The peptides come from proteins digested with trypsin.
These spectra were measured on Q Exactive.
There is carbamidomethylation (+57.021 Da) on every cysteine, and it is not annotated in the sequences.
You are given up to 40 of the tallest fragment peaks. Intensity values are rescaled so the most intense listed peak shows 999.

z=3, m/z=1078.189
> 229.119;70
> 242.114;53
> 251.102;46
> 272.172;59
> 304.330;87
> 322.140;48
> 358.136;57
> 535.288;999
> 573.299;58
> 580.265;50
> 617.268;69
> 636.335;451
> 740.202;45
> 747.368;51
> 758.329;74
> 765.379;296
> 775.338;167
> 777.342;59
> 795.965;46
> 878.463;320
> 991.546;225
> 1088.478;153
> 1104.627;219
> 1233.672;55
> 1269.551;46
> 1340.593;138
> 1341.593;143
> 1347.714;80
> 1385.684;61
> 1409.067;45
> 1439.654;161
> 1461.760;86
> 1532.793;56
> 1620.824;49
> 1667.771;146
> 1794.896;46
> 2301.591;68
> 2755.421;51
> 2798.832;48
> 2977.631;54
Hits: {"TSQHYGTPFSYAVSSSANNELLIETPGSFK": "99%"}
Formula: C144H214N36O49
Calculated mass: 3231.5360 Da
Cleavages seen: 15 of 29
Precursor neutral mass: 3231.545 Da
Order not fixed by the main ion series: T1-Y5, G6-T7, P8-Y11, P26-K30
Explained peaks: 535.288 y5; 636.335 y6; 765.379 y7; 878.463 y8; 991.546 y9; 1104.627 y10; 1233.672 y11; 1347.714 y12; 1461.760 y13; 1532.793 y14; 617.268 b5; 775.338 b7; 1269.551 b11; 1340.593 b12; 1439.654 b13; 747.368 y7-H2O; 1088.478 b10-H2O; 242.114 internal PGS; 251.102 internal SY; 322.140 internal YGT; 358.136 internal NNE; 1341.593 b12+i